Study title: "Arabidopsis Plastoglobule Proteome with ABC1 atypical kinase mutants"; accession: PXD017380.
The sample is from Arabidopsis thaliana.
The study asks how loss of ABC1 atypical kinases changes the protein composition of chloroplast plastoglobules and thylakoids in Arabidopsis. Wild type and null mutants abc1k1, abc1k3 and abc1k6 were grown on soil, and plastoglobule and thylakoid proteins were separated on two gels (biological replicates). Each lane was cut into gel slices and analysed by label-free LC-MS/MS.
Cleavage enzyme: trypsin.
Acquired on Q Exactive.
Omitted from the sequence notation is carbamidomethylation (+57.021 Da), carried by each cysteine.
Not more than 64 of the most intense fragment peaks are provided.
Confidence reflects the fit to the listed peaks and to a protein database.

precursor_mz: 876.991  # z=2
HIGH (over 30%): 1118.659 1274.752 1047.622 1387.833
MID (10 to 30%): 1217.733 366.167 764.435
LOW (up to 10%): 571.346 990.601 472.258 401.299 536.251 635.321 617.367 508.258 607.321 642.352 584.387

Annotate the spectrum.
b(5)-CH4SO+ 472.258 | a(5)+ 508.258 | b(5)+ 536.251 | y(5)+ 617.367 | b(6)+ 635.321 | y(6)+ 764.435 | y(8)+ 990.601 | y(9)+ 1047.622 | y(10)+ 1118.659 | y(11)+ 1217.733 | y(12)+ 1274.752 | y(13)+ 1387.833

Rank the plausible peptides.
FAM(+15.99)LGVAGILFTDLLR
Confidence in the match: 99%

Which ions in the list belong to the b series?
b5 and b6.